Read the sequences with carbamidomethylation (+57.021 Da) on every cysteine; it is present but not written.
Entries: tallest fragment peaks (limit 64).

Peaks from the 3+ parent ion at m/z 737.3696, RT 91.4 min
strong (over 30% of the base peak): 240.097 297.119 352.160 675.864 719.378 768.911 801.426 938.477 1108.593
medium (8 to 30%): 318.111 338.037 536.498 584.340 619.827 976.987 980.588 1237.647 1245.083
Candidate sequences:
  EQGMEVVSIEGIHPK(ac)VMER 90%
Calculated mass: 2209.0871 Da
Share of listed intensity explained: 75%
Measured neutral mass: 2209.087 Da
Stretches of unproven order: E1-Q2, G3-V6, G11-I12, P14-R19
Fragment ions: y6 801.426 | b3-H2O 297.119 | y7 938.477 | y12++ 719.378 | y13++ 768.911 | b2-H2O 240.097 | y11++ 675.864 | y9 1108.593 | y10 1237.647 | y17++ 976.987 | int. GME 318.111

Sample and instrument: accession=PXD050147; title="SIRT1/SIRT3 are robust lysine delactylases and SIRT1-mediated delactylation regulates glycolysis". The analysed material came from Homo sapiens. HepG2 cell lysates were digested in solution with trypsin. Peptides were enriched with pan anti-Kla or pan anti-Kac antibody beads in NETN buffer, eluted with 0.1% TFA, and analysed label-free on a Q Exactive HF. Sample conditions: strain: HepG2; material: cells; health: hepatoblastoma; genotype: wild type; extract: lysine acetylation peptide enrichment (pan anti-Kac). The digestion used trypsin. Spectra from Q Exactive HF, fragmentation method HCD.